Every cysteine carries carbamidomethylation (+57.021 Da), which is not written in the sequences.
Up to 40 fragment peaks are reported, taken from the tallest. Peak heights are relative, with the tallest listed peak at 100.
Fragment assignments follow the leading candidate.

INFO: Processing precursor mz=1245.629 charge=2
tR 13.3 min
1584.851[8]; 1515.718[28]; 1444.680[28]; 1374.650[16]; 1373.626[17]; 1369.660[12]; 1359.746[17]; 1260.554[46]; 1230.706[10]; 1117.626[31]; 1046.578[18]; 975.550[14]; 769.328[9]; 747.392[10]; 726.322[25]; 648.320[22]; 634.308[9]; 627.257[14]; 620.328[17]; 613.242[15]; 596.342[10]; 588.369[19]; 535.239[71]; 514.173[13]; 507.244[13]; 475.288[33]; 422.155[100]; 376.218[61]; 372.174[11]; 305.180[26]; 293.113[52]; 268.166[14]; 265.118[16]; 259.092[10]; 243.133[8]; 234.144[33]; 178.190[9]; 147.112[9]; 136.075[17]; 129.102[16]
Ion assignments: y1-H2O (129.102), imm(Y) (136.075), y1 (147.112), y2 (234.144), int. EL (243.133), int. EE (259.092), a2 (265.118), b2 (293.113), y3 (305.180), int. EEL (372.174), y4 (376.218), b3 (422.155), y5 (475.288), a4 (507.244), int. CSHE (514.173), b4 (535.239), y6 (588.369), a5 (620.328), b5 (648.320), b6 (747.392), y10 (975.550), y11 (1046.578), y12 (1117.626), y13 (1230.706), b10 (1260.554), y14 (1359.746), b11 (1373.626), b12 (1444.680), b13 (1515.718)
Top candidate: YEELIVCSHEIAASTAQLVAASK
Estimated confidence: secure
Modified residues: only the fixed ones
Molecular formula: C108H176N28O37S
Explained intensity: 85%
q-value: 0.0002
Precursor neutral mass: 2489.243 Da
Residues the ladder does not order: Y1-E2, C7-H9, S14-Q17

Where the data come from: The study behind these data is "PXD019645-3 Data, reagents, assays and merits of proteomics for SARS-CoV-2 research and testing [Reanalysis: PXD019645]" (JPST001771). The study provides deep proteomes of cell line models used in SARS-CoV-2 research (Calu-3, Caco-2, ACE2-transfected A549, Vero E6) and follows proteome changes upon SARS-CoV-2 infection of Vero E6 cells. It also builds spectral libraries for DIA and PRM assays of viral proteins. Experimental condition: material: cells. Digest: trypsin. MS used: Orbitrap Fusion Lumos.